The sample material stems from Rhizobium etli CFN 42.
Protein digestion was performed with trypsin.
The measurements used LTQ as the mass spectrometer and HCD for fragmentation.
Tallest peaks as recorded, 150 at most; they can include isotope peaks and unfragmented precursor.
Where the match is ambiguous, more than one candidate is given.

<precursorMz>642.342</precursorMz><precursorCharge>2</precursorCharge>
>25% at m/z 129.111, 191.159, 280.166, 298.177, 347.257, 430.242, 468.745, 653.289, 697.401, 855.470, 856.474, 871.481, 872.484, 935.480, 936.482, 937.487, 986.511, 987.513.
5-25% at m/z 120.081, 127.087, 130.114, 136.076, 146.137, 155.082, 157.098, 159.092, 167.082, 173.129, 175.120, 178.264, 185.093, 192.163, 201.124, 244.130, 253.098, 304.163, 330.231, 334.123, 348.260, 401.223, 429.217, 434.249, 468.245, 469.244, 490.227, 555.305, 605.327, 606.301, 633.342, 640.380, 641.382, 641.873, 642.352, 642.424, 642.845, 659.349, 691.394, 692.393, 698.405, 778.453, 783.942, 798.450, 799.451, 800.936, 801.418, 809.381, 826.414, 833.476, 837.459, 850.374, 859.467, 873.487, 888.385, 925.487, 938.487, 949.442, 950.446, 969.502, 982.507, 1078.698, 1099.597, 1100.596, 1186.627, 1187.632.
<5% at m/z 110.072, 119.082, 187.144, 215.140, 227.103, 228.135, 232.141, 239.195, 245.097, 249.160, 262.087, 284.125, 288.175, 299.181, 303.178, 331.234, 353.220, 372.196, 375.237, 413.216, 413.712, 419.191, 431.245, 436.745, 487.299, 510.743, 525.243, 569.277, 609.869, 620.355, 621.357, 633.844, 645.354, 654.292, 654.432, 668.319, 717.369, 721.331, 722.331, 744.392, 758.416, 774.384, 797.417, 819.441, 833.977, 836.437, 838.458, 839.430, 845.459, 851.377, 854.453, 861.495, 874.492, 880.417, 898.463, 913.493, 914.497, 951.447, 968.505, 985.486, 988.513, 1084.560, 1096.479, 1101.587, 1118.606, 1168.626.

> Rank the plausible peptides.
PSIMGTGPIPASR
How sure: 99%

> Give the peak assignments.
855.470 y9
986.511 y10
697.401 y7
298.177 b3
856.474 y9 isotope
430.242 y4
987.513 y10 isotope
280.166 b3-H2O
185.093 b2
640.380 y6
798.450 y8
175.120 y1
1099.597 y11
1186.627 y12
698.405 y7 isotope
167.082 b2-H2O
1187.632 y12 isotope
1100.596 y11 isotope
157.098 a2
837.459 y9-H2O
401.223 a4
799.451 y8 isotope
429.217 b4
633.342 precursor-H2O^2+
641.382 y6 isotope
969.502 y10-H2O isotope
968.505 y10-H2O
431.245 y4 isotope
836.437 b9-H2O
569.277 b6-H2O
1168.626 y12-H2O
854.453 b9
988.513 y10 2nd isotope
413.216 y4-NH3
633.844 precursor-H2O^2+ isotope
838.458 y9-H2O isotope
299.181 b3 isotope

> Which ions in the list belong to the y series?
y1, y4, y6, y7, y8, y9, y10, y11 and y12.

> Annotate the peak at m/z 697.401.
The identity of the m/z 697.401 peak is y7: the last 7 residues (GPIPASR), charge 1+.

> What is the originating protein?
Beta-ketothiolase (phbAch, Q2K324), residues 286 to 298.